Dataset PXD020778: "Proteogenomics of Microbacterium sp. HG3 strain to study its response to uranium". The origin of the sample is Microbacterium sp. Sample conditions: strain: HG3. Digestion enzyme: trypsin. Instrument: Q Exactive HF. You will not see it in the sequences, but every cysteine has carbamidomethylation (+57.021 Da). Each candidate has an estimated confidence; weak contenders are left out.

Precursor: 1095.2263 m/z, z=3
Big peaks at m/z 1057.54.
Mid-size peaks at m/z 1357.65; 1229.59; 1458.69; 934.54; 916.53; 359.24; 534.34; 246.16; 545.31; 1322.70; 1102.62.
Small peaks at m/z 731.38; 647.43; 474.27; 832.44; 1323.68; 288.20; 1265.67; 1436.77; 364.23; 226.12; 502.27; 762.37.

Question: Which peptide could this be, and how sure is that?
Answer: GILHLIESAPAYGIYNLTGAGDPQTWADIAR 99%

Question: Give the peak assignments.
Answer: 226.12 is PQ internal, 246.16 is y2, 359.24 is y3, 364.23 is ILH internal, 474.27 is y4, 534.34 is b5, 545.31 is y5, 647.43 is b6, 731.38 is y6, 832.44 is y7, 916.53 is b9-H2O, 934.54 is b9, 1057.54 is y9, 1102.62 is b11, 1229.59 is y11, 1265.67 is b12, 1322.70 is b13, 1357.65 is y13, 1458.69 is y14

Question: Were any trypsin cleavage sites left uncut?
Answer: None present.

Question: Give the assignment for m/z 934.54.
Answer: m/z 934.54 is due to b9, that is, the first 9 residues (GILHLIESA), charge 1+.

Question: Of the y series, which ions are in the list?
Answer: y2, y3, y4, y5, y6, y7, y9, y11, y13 and y14.

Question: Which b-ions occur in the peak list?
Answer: b5, b6, b9, b11, b12 and b13.